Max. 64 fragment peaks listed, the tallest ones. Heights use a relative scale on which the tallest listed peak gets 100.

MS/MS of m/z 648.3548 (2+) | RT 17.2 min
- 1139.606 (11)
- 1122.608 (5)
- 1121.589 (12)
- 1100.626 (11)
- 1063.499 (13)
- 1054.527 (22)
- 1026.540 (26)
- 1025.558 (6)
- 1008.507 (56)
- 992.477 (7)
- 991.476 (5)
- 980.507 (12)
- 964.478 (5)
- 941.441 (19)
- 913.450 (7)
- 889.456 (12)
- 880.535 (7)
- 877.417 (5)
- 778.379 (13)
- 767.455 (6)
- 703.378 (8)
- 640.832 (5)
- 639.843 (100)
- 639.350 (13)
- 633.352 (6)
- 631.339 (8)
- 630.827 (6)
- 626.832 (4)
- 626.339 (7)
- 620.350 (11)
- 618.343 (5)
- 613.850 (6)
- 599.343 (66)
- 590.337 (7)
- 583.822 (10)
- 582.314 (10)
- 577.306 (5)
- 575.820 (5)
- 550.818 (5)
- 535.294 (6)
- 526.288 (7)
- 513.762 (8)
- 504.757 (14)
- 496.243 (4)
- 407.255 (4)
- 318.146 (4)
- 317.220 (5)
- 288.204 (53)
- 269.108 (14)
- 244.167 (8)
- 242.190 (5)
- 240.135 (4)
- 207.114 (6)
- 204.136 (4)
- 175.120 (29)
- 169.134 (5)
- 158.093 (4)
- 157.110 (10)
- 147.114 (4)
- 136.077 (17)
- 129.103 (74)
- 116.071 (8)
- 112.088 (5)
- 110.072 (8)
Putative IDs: {"RLHWANTELR": "high"}
Modifications: none; Calculated mass: 1294.6895 Da; Precursor error: +4.3 ppm; Intensity explained: 43%; Bond coverage: 6 of 9; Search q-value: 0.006; Precursor neutral mass: 1294.695 Da
Ions assigned: 175.120 (y1) | 288.204 (y2) | 703.378 (y6) | 889.456 (y7) | 513.762 (y8++) | 1139.606 (y9) | 407.255 (b3) | 1008.507 (b8) | 504.757 (b8++) | 1121.589 (b9) | 157.110 (y1-H2O) | 158.093 (y1-NH3) | 991.476 (b8-NH3) | 496.243 (b8-NH3++) | 980.507 (a8) | 639.350 (parent-H2O++) | 639.843 (parent-NH3++) | 110.072 (imm. H) | 112.088 (imm. R-NH3)

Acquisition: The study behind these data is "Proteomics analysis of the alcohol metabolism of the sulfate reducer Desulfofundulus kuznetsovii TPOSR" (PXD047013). This sample is of Desulfofundulus sp. TPOSR origin. Enzyme: trypsin. Setup: Orbitrap Exploris 480, HCD.